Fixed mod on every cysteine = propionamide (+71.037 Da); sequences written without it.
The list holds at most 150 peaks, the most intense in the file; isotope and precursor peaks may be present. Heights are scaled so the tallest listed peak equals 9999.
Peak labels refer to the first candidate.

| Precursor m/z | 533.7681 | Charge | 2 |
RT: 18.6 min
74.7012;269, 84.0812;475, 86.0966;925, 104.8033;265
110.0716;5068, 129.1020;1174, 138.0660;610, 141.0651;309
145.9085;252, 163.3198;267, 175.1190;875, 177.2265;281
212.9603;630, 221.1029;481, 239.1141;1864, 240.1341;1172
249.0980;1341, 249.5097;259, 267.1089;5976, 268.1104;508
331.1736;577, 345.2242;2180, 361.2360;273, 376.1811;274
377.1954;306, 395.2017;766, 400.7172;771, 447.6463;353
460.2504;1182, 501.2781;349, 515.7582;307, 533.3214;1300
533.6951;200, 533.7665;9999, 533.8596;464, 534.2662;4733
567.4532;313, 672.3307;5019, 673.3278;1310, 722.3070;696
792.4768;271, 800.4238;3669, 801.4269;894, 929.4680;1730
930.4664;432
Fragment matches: 84.0812 immonium K-NH3, 86.0966 immonium L/I, 110.0716 immonium H, 175.1190 y1, 239.1141 a2, 249.0980 b2-H2O, 267.1089 b2, 268.1104 b2 13C, 345.2242 y3, 377.1954 b3-H2O, 395.2017 b3, 400.7172 y7^2+, 460.2504 y4, 533.7665 p^2+, 534.2662 p^2+ 13C, 672.3307 y6, 673.3278 y6 13C, 722.3070 b6, 800.4238 y7, 801.4269 y7 13C, 929.4680 y8, 930.4664 y8 13C
Ranked matches:
1. HEKPDDLGR [99%]
Modifications: none
Error: +1.2 ppm
Bonds covered: 6 of 8
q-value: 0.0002
Neutral mass: 1065.522 Da
Termini: one end was not made by the enzyme
Order not shown by the fragments: P4-D5, L7-G8

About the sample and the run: Sample from Bos taurus. Sample conditions: strain: German Holstein; material: kidney cortex and medulla; medium: total mixed ration, 15% crude protein. The protease used was trypsin. Acquired on Q Exactive HF.